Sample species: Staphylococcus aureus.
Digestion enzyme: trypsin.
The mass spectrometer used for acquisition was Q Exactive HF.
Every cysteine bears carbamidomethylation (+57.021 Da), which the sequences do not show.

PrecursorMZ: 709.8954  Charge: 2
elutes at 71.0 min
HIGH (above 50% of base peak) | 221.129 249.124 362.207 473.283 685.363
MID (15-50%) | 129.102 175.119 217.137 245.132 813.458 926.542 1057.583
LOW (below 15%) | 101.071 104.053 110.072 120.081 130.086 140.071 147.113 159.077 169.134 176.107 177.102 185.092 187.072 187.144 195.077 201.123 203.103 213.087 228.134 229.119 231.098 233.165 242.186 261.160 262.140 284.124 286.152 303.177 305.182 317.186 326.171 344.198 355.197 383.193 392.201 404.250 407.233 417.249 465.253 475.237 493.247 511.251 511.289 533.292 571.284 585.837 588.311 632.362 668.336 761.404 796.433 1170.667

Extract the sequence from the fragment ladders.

Given a precursor m/z of 709.8954 and a charge of 2+, the neutral mass equals 1417.776 Da.

y fragments, read from the C-terminus, starting with one water and one proton (19.018):
y1 175.119: +156.101 = R
y2 303.177: +128.058 = Q
y4 473.283: +170.106 = possibly A + V, or G + L/I (order not shown)
y5 588.311: +115.028 = D
y6 685.363: +97.052 = P
y7 813.458: +128.095 = K
y8 926.542: +113.084 = L/I
y9 1057.583: +131.041 = M
y10 1170.667: +113.084 = L/I
Last y ion to MH+: 248.12 = possibly F + T (order not shown)

b ions read from the N-terminal end; the starting point is a proton (1.007):
b2 249.124: +248.117 = possibly F + T (order not shown)
b3 362.207: +113.083 = L/I
b4 493.247: +131.040 = M

These singly charged ions give only part of the sequence: (248.117 Da)LMLKPD(170.106 Da)QR. L stands for leucine or isoleucine, which have the same mass.

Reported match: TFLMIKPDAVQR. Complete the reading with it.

The gap of 248.117 is TF, calculated 248.116.
The gap of 170.106 is AV, calculated 170.106.
Total: 1417.775 Da calculated, 1417.776 Da from the precursor.

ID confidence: 99%
Peak annotations: imm Q 101.071, imm M 104.053, imm F 120.081, int(DA-CO) 159.077, y1 175.119, int(PD-CO) 185.092, int(DA) 187.072, int(PD) 213.087, int(LM-CO) 217.137, a2 221.129, int(VQ) 228.134, int(FL-CO) 233.165, int(IK) 242.186, int(LM) 245.132, b2 249.124, int(FL) 261.160, int(PDA) 284.124, y2-NH3 286.152, y2 303.177, b3-H2O 344.198, b3 362.207, int(PDAV) 383.193, int(FLM) 392.201, y7^2 407.233, a4 465.253, y4 473.283, b4-H2O 475.237, b4 493.247, int(PDAVQ) 511.251, y5-NH3 571.284, y10^2 585.837, y5 588.311, y6-NH3 668.336, y6 685.363, y7-NH3 796.433, y7 813.458, y8 926.542, y9 1057.583, y10 1170.667
Probably co-isolated: ETLSNIEVEVSAK, charge 2, m/z 709.87; its peaks: y1 147.113, b2 231.098, y3 305.182, y4 404.250, y5 533.292, y6 632.362, y7 761.404